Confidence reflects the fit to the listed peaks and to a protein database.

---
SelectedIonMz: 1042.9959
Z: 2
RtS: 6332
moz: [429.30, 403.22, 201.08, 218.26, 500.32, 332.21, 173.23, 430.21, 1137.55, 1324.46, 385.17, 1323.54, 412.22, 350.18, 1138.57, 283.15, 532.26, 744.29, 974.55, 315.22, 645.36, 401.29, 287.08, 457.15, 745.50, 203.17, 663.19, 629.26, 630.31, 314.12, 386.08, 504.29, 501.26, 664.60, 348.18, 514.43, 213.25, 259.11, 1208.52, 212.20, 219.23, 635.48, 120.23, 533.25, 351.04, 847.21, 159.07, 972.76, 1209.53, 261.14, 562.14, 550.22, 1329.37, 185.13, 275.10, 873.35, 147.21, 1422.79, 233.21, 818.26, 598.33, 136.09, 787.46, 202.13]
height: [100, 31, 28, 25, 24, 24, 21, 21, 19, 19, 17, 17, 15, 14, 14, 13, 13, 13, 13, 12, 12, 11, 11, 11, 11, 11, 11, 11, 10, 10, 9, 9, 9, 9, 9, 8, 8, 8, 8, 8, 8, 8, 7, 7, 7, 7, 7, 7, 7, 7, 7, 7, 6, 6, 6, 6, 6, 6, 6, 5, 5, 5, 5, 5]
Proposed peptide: SLMAFLVDAYTEDEAPNAK [high]
Cleavages seen: 15 of 18; Protein's organism: Mycolicibacterium smegmatis; Measured neutral mass: 2083.977 Da
Ion assignments: 147.21 [y1]; 218.26 [y2]; 429.30 [y4]; 500.32 [y5]; 629.26 [y6]; 744.29 [y7]; 873.35 [y8]; 974.55 [y9]; 1137.55 [y10]; 1208.52 [y11]; 1323.54 [y12]; 1422.79 [y13]; 201.08 [b2]; 403.22 [b4]; 550.22 [b5]; 412.22 [y4-NH3]; 314.12 [b3-H2O]; 385.17 [b4-H2O]; 532.26 [b5-H2O]; 645.36 [b6-H2O]; 173.23 [a2]; 635.48 [a6]; 315.22 [y3-NH3 or b3-NH3]; 332.21 [b3 or y3]; 120.23 [imm. F]; 136.09 [imm. Y]; 430.21 [y4+i]; 501.26 [y5+i]; 1138.57 [y10+i]; 1209.53 [y11+i]

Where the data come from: Sample from Mycolicibacterium smegmatis. Experimental condition: material: whole cells; medium: Middlebrook 7H9; time: mid-exponential phase (OD600 0.8); genotype: wild type. The sample was digested using trypsin. What were the spectra measured on? Orbitrap Fusion. The fragment scans are low resolution (about ±0.5 m/z).